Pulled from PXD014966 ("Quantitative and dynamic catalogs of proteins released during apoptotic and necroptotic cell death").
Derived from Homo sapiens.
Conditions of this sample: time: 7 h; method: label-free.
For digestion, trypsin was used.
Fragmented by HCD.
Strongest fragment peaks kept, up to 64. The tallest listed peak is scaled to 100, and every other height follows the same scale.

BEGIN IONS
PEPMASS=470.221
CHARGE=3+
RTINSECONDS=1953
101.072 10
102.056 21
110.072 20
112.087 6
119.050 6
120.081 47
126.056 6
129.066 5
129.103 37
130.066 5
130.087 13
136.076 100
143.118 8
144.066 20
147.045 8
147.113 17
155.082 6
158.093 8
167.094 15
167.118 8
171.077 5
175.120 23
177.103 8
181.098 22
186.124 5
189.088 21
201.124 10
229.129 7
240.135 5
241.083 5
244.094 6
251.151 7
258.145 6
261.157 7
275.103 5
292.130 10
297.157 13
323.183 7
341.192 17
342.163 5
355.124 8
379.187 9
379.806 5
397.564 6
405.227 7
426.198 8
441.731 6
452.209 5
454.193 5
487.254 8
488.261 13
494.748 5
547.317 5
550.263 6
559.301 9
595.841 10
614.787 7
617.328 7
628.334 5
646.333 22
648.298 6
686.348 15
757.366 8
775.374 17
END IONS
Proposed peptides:
* YQEGGVESAFH[Carbamidomethyl]K (probable, 90%)
Elemental formula: C62H89N17O21
Monoisotopic mass: 1407.6419 Da
Bonds covered: 8 of 11
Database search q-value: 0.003
Source protein: Macrophage-capping protein (CAPG, P40121)
Position in protein: 116-127
Precursor neutral mass: 1407.641 Da
Residues whose order the peaks leave open: Y1-Q2, G4-V6
Annotated peaks: 147.113 is y1; 341.192 is y2; 488.261 is y3; 559.301 is y4; 646.333 is y5; 775.374 is y6; 494.748 is y9++; 292.130 is b2; 129.103 is y1-H2O; 130.087 is y1-NH3; 323.183 is y2-H2O; 757.366 is y6-H2O; 379.187 is y6-H2O++; 550.263 is y10-H2O++; 614.787 is y11-NH3++; 275.103 is b2-NH3; 244.094 is internal EGG; 101.072 is imm(Q); 102.056 is imm(E); 110.072 is imm(H); 120.081 is imm(F); 136.076 is imm(Y)